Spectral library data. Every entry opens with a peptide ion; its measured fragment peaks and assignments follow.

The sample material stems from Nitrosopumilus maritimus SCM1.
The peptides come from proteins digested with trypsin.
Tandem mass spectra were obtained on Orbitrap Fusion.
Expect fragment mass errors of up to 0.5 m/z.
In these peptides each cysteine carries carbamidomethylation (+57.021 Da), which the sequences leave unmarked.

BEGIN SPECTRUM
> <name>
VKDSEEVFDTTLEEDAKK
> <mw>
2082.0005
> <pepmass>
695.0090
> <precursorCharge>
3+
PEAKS
[147.14,108] [y1], [183.18,129], [187.17,93], [199.16,264], [211.19,120] [b2-NH3]
[215.11,110], [227.17,761], [228.18,247], [229.22,102], [326.24,191] [b3-NH3]
[346.23,186] [y3], [445.20,92], [461.21,277] [y4], [462.18,136], [517.85,103] [y9++]
[532.30,999], [532.81,550], [533.37,237], [559.33,93] [b5], [560.27,139]
[581.84,159], [582.38,106], [590.36,273] [y5], [591.33,127] [y5 13C], [617.39,93] [b11-H2O++]
[648.96,100] [y11++], [662.05,106], [662.55,128], [688.38,254] [b6], [689.30,168]
[701.41,163] [y6-H2O], [719.43,586] [y6], [720.44,227] [y6 13C], [738.32,129], [787.40,297] [b7]
[788.45,173] [b7 13C], [789.47,129], [832.55,482] [y7], [833.49,218] [y7 13C], [853.43,270]
[854.41,108], [928.46,259] [y16++], [929.01,234], [929.47,218], [933.55,346] [y8]
[934.47,250], [966.45,165], [992.42,94] [y17++], [993.06,119], [999.58,344]
[1000.52,187], [1034.59,209] [y9], [1035.62,108] [y9 13C], [1049.51,165] [b9], [1050.54,109] [b9 13C]
[1063.52,700], [1064.55,450], [1065.52,153], [1132.54,96] [b10-H2O or y10-NH3], [1149.60,307] [y10]
[1150.62,172], [1251.66,96] [b11], [1296.70,259] [y11], [1297.69,196] [y11 13C]
END SPECTRUM
Confidence: 99%

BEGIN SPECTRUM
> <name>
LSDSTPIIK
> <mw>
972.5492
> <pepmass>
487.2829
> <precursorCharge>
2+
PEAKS
[120.15,50], [125.17,60], [129.19,145] [y1-H2O], [130.15,98], [136.14,355]
[147.15,194] [y1], [155.14,83], [157.16,49], [173.19,502] [a2], [174.15,48]
[175.16,51], [183.23,99] [b2-H2O], [185.18,62], [201.19,363] [b2], [203.13,44]
[207.16,198], [211.19,118], [217.17,51], [221.19,45], [228.19,67]
[235.18,155], [242.25,41] [y2-H2O], [260.25,188] [y2], [262.20,52], [272.22,39]
[298.18,50] [b3-H2O], [324.28,87], [357.25,54], [373.28,51] [y3], [399.23,42]
[425.27,88], [429.86,76], [430.33,185], [430.79,40], [470.39,465] [y4]
[471.37,139] [y4 13C], [514.30,50], [554.37,58] [y5-NH3], [571.46,91] [y5], [572.43,46]
[583.34,54] [b6-H2O], [601.32,39] [b6], [625.34,127], [626.31,42], [627.38,38]
[658.47,248] [y6], [659.50,103] [y6 13C], [660.44,46], [696.40,43] [b7-H2O], [714.45,45] [b7]
[738.43,226], [739.42,86], [755.44,41] [y7-H2O], [773.52,730] [y7], [774.47,358] [y7 13C]
[809.48,111] [b8-H2O], [810.47,56] [b8-H2O 13C], [842.52,84] [y8-H2O], [843.50,49], [859.57,71]
[860.52,999] [y8], [861.51,530] [y8 13C], [870.47,62], [871.44,37]
END SPECTRUM
Confidence: 99%